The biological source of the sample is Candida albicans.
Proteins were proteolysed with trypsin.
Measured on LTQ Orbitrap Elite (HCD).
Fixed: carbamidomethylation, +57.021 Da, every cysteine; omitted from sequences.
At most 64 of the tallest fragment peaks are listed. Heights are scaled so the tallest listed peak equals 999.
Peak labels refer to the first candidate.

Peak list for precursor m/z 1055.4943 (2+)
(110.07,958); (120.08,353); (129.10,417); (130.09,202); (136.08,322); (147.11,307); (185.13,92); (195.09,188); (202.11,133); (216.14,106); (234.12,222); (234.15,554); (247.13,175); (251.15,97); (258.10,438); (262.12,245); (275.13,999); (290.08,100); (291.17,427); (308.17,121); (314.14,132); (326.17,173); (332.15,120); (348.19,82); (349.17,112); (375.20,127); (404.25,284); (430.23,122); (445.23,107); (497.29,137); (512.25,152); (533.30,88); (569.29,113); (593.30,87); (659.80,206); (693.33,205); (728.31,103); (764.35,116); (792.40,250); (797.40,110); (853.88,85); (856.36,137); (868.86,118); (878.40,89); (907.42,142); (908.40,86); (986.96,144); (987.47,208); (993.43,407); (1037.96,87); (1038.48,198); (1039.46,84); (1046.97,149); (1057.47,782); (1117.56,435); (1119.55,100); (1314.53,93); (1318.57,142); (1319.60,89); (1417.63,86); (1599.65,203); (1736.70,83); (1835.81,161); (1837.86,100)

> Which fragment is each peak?
110.07 (immonium H); 120.08 (immonium F); 129.10 (y1-H2O); 130.09 (y1-NH3); 147.11 (y1); 195.09 (internal-HG); 216.14 (y2-H2O); 234.15 (y2); 247.13 (a2); 275.13 (b2); 290.08 (internal-CE); 291.17 (y3); 308.17 (internal-HGL); 314.14 (b3-H2O); 326.17 (internal-DPL); 332.15 (b3); 375.20 (internal-GLFG); 404.25 (y4); 445.23 (b4); 533.30 (y5); 659.80 (b12++); 693.33 (y6); 764.35 (b7); 792.40 (y7); 853.88 (b15++); 878.40 (b8); 907.42 (y8); 986.96 (y18++); 987.47 (y18++ M+1); 993.43 (b9); 1046.97 (parent-NH3++); 1117.56 (y10); 1318.57 (b12); 1417.63 (b13)

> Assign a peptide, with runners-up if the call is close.
  HHGLFGDNDPLDVCEIGSK, very high, 99%

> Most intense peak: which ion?
That's b2 at m/z 275.13, in other words the first 2 residues (HH), charge 1+.

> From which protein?
inorganic diphosphatase (CAALFM_C109440WA, Q5APF8), residues 149 to 167.

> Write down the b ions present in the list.
b2, b3, b4, b7, b8, b9, b12, b13 and b15.